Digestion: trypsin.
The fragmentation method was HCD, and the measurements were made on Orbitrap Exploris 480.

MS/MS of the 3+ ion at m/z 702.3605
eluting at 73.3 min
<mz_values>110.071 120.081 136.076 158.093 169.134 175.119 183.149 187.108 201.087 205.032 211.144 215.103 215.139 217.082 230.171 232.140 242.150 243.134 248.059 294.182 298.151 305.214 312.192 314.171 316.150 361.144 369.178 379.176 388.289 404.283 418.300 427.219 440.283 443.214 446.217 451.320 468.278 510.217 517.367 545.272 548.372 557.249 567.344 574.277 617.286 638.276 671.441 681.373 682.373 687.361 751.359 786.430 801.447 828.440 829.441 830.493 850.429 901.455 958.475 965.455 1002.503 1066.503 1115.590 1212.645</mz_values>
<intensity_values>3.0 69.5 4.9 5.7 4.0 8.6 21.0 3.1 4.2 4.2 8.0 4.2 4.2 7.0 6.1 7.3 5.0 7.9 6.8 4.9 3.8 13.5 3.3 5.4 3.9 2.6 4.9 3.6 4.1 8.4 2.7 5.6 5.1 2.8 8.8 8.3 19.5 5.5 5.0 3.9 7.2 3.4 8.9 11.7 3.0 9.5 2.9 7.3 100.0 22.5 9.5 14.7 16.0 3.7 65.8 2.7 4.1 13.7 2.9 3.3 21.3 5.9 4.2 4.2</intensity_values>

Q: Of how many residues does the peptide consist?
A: 15 amino acid residues.

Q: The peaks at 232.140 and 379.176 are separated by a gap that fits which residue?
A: The two peaks differ by 147.036; this matches methionine (M) with oxidation, residue mass 147.035.

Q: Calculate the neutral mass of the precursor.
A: It comes to 2104.060 Da, via (m/z − 1.00728) × 3.

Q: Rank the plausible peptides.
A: [TMTpro]-YVDFPITDVLQMM[Oxidation]GR, 85%; alternatively [TMTpro]-YVDFPITDVLQM[Oxidation]MGR, 15%
Positional isomers that this scan does not fully resolve.

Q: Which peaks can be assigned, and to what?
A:
F immonium	120.08
Y immonium	136.08
y1-NH3	158.09
y1	175.12
int. PI-CO	183.15
int. VD-CO	187.11
int. PI	211.14
int. VD	215.10
int. IT	215.14
int. TD	217.08
y2	232.14
int. LQ	242.15
int. PIT-H2O	294.18
tag ion	305.21
int. PIT	312.19
int. TDV	316.15
y3	379.18
int. PITD	427.22
a1	440.28
y4-CH4SO	446.22
b1	468.28
y4	510.22
b2	567.34
y5-CH4SO	574.28
y5	638.28
b3	682.37
y6-CH4SO	687.36
y6	751.36
y7-CH4SO	786.43
a4	801.45
b4	829.44
y7	850.43
y8-CH4SO	901.46
y8	965.46
y9-CH4SO	1002.50
y9	1066.50
y10-CH4SO	1115.59
y11-CH4SO	1212.65

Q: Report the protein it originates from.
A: Activating signal cointegrator 1 complex subunit 3 (ASCC3, Q8N3C0), residues 1675 to 1689.